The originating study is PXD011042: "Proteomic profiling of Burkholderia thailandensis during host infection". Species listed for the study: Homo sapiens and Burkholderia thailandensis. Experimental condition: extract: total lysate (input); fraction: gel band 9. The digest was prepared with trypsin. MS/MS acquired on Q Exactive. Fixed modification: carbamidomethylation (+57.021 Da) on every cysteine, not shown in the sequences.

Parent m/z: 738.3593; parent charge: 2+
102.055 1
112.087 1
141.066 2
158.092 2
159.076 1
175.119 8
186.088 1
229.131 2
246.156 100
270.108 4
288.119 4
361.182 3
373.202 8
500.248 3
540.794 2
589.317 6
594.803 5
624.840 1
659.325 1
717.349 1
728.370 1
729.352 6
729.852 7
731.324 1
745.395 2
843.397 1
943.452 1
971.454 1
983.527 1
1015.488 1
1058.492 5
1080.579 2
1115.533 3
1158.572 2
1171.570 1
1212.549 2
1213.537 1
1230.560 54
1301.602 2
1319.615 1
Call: ASEISQDRVEDAR
Certainty: almost certain
Chemical formula: C58H98N20O25 | Cleavages seen: 6 of 12 | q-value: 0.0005 | Source protein: 30S ribosomal protein S1 (rpsA, A0AAW9CY54) | Location: 489-501 | Residues whose order the peaks leave open: A1-S2, I4-D7, R8-E10
Assignments: 175.119 = y(1) +R, 246.156 = y(2) +A, 361.182 = y(3) +D, 745.395 = y(6) +RVE, 373.202 = y(6)(2+), 594.803 = y(10)(2+), 659.325 = y(11)(2+) +E, 159.076 = b(2) +AS, 288.119 = b(3) +E, 731.324 = b(7), 1115.533 = b(10) +RVE, 1230.560 = b(11) +D, 1301.602 = b(12) +A, 158.092 = y(1)-NH3, 229.131 = y(2)-NH3, 728.370 = y(6)-NH3, 843.397 = y(7)-NH3, 971.454 = y(8)-NH3, 1058.492 = y(9)-NH3, 1171.570 = y(10)-NH3, 141.066 = b(2)-H2O, 270.108 = b(3)-H2O, 1212.549 = b(11)-H2O, 1213.537 = b(11)-NH3, 729.352 = prec-H2O(2+), 729.852 = prec-NH3(2+), 500.248 = internal DRVE, 102.055 = imm(E), 112.087 = imm(R-NH3)